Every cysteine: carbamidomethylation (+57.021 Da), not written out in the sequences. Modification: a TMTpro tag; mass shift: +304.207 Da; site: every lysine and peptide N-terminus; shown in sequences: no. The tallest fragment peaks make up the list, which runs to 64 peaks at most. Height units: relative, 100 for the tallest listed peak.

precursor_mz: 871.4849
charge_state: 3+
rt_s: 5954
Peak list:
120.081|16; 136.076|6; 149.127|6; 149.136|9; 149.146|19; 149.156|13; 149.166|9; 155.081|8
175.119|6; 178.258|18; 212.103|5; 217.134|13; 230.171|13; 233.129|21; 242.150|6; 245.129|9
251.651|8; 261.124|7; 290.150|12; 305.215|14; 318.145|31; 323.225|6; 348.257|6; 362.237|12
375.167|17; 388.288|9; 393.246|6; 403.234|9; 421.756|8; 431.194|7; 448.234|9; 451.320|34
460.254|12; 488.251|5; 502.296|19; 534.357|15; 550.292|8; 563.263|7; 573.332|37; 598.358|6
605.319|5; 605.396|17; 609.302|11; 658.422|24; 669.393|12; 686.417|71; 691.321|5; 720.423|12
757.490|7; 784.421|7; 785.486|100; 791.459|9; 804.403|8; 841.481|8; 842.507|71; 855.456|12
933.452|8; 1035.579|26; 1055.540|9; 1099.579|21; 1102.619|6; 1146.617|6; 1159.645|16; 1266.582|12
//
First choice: GPNIVGPYGILQPFADAM[Oxidation]K
Probability: 0.99
Theoretical neutral mass: 2611.4329 Da
Share of listed intensity explained: 71%
Bonds covered: 13 of 18
Interpreted peaks: {"y1": 451.320, "y2": 598.358, "y3": 669.393, "y4": 784.421, "y5": 855.456, "y7": 1099.579, "y7^2": 550.292, "b1": 362.237, "b3": 573.332, "b4": 686.417, "b5": 785.486, "b6": 842.507, "b8": 1102.619, "b9": 1159.645, "y2-CH4SO": 534.357, "y3-CH4SO": 605.396, "y4-CH4SO": 720.423, "y5-CH4SO": 791.459, "y7-CH4SO": 1035.579, "y8-H2O^2": 605.319, "a4": 658.422, "a5": 757.490, "internal GP": 155.081, "internal PN": 212.103, "internal PF-CO": 217.134, "internal PY-CO": 233.129, "internal LQ": 242.150, "internal PF": 245.129, "internal PY": 261.124, "internal GPY": 318.145, "internal GPYG": 375.167, "internal PFAD": 431.194, "Imm-F": 120.081, "Imm-Y": 136.076, "tag ion": 305.215}

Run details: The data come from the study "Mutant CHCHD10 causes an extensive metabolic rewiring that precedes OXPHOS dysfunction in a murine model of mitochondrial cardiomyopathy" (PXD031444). This one is from Mus musculus. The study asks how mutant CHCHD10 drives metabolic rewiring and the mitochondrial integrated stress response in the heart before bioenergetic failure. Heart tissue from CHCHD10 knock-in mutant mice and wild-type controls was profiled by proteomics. Recorded for this sample: material: heart. The protease used was trypsin. The peptide ions were fragmented by HCD; the mass spectrometer was Orbitrap Fusion Lumos.